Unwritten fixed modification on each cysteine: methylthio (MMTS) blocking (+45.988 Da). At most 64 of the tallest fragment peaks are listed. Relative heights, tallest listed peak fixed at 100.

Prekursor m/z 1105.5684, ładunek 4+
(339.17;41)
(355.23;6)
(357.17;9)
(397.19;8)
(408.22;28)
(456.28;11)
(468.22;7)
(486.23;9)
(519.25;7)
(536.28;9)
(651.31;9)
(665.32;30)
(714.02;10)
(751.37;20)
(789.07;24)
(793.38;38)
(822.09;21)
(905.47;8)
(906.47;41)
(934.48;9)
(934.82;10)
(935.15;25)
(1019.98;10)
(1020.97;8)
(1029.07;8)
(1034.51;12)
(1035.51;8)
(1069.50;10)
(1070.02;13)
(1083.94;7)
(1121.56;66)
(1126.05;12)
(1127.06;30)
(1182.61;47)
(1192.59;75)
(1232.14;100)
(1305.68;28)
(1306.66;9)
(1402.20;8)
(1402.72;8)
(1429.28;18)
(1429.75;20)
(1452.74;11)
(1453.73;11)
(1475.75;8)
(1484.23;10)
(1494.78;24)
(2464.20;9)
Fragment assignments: no assignments
Best candidate: unidentified

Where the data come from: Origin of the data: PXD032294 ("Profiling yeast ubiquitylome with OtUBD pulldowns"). Sample: Saccharomyces cerevisiae. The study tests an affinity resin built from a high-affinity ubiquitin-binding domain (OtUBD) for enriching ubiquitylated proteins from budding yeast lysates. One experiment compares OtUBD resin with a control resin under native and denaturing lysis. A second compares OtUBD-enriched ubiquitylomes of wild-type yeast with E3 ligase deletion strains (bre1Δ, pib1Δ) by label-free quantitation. Conditions of this sample: material: whole cell lysate, affinity pulldown eluate; medium: YPD; time: mid-exponential phase. The digesting enzyme was trypsin. MS used: Q Exactive.